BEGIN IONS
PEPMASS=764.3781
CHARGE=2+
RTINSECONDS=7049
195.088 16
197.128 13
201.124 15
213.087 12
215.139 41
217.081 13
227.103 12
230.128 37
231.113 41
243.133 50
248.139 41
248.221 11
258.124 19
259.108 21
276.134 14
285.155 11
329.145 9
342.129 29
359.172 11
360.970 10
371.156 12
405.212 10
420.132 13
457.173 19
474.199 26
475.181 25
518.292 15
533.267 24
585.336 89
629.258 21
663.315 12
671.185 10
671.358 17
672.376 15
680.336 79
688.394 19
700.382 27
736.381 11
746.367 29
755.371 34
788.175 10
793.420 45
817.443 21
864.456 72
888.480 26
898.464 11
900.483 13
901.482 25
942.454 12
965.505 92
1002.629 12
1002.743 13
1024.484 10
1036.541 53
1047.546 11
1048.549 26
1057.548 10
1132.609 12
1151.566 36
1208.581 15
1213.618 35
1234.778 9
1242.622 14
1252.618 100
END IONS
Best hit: QFTDATAIFTQER (99%)
Modifications: none
Molecular formula: C67H102N18O23
Calculated mass: 1526.7365 Da
Error: +3.4 ppm
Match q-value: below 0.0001
Protein: Cell shape-determining protein MreC (CT0568, Q8KEW4)
Position in protein: 61-73
Order not shown by the fragments: Q1-F2, T10-R13
Interpreted peaks: 533.27 -> y4; 680.34 -> y5; 793.42 -> y6; 864.46 -> y7; 965.51 -> y8; 1036.54 -> y9; 1151.57 -> y10; 1252.62 -> y11; 276.13 -> b2; 663.32 -> y5-NH3; 258.12 -> b2-H2O; 259.11 -> b2-NH3; 359.17 -> b3-H2O; 474.20 -> b4-H2O; 475.18 -> b4-NH3; 248.14 -> a2; 755.37 -> prec-H2O²⁺; 217.08 -> internal TD

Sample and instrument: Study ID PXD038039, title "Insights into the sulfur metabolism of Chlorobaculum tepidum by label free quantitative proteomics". Origin (species): Chlorobaculum tepidum TLS. Conditions of this sample: material: whole cell lysate; time: 40 hours post incubation. Proteolytic enzyme: trypsin. Fragmented using HCD.